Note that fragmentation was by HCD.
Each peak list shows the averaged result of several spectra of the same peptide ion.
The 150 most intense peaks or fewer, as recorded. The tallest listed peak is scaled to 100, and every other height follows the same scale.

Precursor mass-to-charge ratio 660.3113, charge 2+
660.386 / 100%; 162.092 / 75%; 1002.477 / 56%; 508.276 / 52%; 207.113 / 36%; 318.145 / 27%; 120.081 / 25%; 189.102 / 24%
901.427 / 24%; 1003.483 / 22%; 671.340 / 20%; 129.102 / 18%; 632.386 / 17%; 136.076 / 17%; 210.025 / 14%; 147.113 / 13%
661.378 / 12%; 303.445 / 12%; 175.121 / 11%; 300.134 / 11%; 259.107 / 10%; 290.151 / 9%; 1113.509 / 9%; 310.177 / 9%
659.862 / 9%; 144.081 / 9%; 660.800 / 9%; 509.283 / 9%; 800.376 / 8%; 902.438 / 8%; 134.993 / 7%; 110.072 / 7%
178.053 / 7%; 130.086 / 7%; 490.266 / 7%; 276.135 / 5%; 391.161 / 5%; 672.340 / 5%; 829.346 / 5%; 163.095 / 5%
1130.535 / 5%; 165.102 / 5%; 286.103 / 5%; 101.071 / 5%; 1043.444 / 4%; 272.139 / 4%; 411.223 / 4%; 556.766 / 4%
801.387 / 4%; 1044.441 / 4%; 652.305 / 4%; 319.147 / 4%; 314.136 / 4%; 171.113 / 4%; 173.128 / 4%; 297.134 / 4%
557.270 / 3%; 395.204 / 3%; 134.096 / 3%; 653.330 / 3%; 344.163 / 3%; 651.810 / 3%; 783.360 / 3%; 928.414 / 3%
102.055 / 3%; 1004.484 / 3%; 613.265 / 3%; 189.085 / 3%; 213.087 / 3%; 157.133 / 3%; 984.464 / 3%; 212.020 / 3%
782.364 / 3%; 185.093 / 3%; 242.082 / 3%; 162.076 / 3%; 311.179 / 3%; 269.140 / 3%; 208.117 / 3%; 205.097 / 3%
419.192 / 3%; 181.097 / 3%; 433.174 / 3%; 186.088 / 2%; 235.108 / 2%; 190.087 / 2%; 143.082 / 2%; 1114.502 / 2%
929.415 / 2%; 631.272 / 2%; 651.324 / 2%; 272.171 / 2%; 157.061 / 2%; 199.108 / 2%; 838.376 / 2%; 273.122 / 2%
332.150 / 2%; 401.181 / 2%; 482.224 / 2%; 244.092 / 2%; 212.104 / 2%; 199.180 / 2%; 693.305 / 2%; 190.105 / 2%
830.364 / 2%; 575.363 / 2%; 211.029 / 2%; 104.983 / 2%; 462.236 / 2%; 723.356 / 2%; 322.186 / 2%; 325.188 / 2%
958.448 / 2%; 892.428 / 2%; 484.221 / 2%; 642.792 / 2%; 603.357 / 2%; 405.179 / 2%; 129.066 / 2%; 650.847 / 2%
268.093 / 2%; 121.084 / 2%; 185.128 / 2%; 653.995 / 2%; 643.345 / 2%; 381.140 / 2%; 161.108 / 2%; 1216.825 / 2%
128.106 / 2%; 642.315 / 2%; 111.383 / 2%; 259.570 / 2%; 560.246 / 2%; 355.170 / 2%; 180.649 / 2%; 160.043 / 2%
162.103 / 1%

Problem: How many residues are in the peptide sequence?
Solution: 10 amino acid residues.

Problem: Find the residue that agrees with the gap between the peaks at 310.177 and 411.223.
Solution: The match is threonine (T): gap 101.046, residue mass 101.048.

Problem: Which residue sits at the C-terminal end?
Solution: K = lysine.

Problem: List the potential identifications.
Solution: {"(ac)-FQTTEYPTYK": "99%"}

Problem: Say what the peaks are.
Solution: imm Q = 101.071; imm E = 102.055; imm F = 120.081; imm F iso1 = 121.084; y1-H2O = 129.102; y1-NH3 = 130.086; imm Y = 136.076; y1 = 147.113; a1 = 162.092; a1 iso1 = 163.095; int PT-CO = 171.113; int PT-H2O = 181.097; int PT = 199.108; a2 = 290.151; b2-H2O = 300.134; y2 = 310.177; y2 iso1 = 311.179; int TTE-H2O = 314.136; b2 = 318.145; b2 iso1 = 319.147; int TTE = 332.150; b3-H2O = 401.181; y3 = 411.223; b3 = 419.192; y4-H2O = 490.266; y4 = 508.276; y4 iso1 = 509.283; y9-H2O(2+) = 556.766; y9-H2O(2+) iso1 = 557.270; b5-H2O = 631.272; y5-H2O = 653.330; y5 = 671.340; y5 iso1 = 672.340; y6-H2O = 782.364; y6-NH3 = 783.360; y6 = 800.376; y6 iso1 = 801.387; y7 = 901.427; y7 iso1 = 902.438; y8-H2O = 984.464; y8 = 1002.477; y8 iso1 = 1003.483; y8 iso2 = 1004.484; y9-NH3 = 1113.509; y9-NH3 iso1 = 1114.502; y9 = 1130.535

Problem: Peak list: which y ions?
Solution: y1, y2, y3, y4, y5, y6, y7, y8 and y9.

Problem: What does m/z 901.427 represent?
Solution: The ion y7 accounts for m/z 901.427: the last 7 residues (TEYPTYK), charge 1+.

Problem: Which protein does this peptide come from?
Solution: Outer membrane protein X (ompX, P0A917), residues 113 to 122.